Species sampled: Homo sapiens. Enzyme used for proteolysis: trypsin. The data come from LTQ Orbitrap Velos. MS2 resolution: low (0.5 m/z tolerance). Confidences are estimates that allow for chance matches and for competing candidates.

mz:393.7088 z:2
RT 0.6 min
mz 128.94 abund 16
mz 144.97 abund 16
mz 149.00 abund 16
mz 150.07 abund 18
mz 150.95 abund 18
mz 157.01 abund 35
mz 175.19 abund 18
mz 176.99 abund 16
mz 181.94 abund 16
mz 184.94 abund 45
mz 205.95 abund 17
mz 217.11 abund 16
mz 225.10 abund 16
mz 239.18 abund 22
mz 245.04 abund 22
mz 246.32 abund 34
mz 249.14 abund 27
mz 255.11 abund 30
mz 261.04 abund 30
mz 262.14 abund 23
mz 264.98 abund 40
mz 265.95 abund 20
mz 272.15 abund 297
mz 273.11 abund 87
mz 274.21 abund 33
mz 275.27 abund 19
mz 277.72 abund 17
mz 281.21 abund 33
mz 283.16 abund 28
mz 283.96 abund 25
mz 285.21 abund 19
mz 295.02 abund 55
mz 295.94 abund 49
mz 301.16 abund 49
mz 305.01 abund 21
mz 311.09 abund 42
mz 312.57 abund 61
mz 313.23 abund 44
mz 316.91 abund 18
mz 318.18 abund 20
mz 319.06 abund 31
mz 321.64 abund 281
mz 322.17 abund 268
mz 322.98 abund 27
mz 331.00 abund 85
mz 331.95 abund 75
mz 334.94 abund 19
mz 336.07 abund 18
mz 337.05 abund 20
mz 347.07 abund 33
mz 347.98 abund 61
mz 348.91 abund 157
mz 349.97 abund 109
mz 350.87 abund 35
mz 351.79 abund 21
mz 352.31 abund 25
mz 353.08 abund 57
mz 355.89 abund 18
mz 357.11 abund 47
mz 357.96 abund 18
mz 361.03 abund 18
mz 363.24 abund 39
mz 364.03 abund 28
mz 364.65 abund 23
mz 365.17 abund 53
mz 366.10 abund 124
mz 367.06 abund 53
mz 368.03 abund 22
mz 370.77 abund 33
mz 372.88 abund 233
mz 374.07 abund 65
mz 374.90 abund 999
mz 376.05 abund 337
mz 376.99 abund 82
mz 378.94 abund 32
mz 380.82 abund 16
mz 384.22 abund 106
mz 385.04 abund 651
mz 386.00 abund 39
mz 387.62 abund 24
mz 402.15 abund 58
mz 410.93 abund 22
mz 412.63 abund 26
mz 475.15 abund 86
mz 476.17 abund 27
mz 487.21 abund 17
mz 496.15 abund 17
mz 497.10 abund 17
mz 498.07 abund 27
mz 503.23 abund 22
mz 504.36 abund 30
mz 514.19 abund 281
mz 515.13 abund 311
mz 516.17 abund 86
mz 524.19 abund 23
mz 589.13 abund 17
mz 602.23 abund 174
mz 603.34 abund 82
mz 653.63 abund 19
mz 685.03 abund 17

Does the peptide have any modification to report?
No, none.

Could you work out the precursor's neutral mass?
Taking the proton mass 1.00728 off the m/z and then multiplying by 2 gives 785.403 Da.

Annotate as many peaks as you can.
157.01  y1-H2O
245.04  a3
272.15  y2
273.11  b3
321.64  y5²⁺
402.15  b4
514.19  y4
515.13  b5
516.17  b5 13C

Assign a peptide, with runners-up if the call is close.
GSQELPR
Posterior probability: 99%

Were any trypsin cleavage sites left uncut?
No, none.

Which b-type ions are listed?
b3, b4 and b5.

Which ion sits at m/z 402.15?
The signal at m/z 402.15 is annotated b4: the first 4 residues (GSQE), charge 1+.

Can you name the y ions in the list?
y2, y4 and y5.